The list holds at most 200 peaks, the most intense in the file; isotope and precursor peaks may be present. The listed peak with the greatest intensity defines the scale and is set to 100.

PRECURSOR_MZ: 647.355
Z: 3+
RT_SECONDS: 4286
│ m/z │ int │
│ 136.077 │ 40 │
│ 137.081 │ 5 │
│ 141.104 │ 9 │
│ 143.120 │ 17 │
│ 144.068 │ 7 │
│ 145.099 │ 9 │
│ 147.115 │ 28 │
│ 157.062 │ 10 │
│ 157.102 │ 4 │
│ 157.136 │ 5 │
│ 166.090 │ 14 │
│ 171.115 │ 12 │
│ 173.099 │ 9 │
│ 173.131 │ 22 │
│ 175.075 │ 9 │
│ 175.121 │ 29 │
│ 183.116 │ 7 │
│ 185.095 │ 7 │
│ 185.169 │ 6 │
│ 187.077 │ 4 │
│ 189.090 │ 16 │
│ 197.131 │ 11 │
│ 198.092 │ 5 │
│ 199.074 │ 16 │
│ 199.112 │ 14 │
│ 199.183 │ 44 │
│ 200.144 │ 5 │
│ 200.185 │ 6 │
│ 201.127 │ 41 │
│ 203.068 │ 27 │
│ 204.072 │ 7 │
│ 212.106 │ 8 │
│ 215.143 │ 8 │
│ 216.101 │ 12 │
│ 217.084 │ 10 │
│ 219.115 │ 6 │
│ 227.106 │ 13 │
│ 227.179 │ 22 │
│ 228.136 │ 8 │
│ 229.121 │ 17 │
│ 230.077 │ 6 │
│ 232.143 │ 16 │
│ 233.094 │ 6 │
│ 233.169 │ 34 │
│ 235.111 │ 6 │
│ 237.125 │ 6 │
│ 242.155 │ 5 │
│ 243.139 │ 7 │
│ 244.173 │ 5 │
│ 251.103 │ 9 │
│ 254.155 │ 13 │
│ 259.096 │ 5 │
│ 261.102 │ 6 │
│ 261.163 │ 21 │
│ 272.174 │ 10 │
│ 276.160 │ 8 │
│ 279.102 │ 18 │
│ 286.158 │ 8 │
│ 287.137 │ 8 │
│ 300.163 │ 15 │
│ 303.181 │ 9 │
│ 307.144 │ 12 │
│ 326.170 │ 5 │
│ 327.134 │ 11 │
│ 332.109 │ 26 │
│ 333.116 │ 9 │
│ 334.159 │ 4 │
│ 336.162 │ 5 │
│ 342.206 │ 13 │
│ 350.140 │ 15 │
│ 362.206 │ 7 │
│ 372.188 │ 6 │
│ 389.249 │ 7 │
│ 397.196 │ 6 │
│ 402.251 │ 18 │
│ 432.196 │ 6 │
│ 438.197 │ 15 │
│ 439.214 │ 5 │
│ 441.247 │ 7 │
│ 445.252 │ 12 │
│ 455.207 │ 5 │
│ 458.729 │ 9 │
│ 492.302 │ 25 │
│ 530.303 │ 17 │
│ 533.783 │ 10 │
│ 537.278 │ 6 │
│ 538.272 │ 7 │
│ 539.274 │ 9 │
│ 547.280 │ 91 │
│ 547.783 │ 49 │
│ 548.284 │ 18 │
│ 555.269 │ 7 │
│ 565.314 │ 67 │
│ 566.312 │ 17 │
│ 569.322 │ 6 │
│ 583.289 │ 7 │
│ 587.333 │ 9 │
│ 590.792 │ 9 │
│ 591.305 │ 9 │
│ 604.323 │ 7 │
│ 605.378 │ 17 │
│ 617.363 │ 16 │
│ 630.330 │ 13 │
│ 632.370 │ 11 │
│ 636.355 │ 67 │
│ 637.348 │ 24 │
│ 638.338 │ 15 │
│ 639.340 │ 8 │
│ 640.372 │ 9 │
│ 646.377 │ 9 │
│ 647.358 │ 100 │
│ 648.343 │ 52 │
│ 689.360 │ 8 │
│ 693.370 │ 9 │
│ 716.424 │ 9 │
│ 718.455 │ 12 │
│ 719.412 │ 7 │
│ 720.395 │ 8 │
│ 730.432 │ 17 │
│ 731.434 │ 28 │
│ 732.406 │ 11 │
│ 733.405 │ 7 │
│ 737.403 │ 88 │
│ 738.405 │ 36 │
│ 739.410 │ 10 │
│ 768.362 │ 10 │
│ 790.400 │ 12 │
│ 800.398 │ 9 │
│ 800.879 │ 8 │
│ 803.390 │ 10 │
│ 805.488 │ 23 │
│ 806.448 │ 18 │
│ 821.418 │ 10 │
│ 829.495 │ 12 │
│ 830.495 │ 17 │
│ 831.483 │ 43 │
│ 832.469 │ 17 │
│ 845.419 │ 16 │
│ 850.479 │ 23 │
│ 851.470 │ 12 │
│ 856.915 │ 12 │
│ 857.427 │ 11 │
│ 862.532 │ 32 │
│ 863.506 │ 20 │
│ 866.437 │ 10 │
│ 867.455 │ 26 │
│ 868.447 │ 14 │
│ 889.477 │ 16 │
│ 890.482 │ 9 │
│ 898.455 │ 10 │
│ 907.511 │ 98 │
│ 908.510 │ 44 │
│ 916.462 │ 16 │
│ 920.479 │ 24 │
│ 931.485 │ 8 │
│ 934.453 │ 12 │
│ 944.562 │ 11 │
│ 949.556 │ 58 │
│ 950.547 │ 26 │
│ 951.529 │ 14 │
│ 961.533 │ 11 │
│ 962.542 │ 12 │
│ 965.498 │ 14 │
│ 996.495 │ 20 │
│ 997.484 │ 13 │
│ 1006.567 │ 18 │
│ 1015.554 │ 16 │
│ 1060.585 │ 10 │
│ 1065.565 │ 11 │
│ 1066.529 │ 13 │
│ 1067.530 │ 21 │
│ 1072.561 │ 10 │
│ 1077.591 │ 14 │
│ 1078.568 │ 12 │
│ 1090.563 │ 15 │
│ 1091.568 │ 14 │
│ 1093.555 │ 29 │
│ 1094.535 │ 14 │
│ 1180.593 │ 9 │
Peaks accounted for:
ion	m/z
y1	175.121
y2	303.181
y3	402.251
y4	565.314
y5	636.355
y6	737.403
y7	850.479
y8	907.511
y9	1006.567
b2	261.163
b3	362.206
b12	1090.563
y2-NH3	286.158
y7-H2O	832.469
y10-NH3	1060.585
y10-H2O++	530.303
y13-NH3++	638.338
b4-H2O	445.252
b6-H2O	630.330
b9-H2O	845.419
b10-H2O	916.462
b12-H2O	1072.561
a2	233.169
int. GAS-H2O	198.092
int. GAS	216.101
int. AVG	228.136
int. TGQ	287.137
Y immonium	136.077
Y immonium 13C	137.081
y6 13C	738.405
y6 13C2	739.410
y8 13C	908.510
b12 13C	1091.568
Assignment: IFTTGQGASAVGLTAYVQR
Est. probability: 99%
Lower-ranked matches: none close
Mods: none | Molecular formula: C86H138N24O27 | Matched intensity: 28% | Backbone bonds with an ion: 11 of 18 | Protein: DNA replication licensing factor MCM2 (MCM2, P49736) | Organism: Homo sapiens | Measured neutral mass: 1939.043 Da | Cleavage: one end was not made by the enzyme | Order not shown by the fragments: I1-F2, T4-A10

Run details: Species of origin: Homo sapiens. Recorded for this sample: strain: HK-2; material: cells. The proteins had been digested by trypsin. Recorded with HCD fragmentation (instrument: Q Exactive).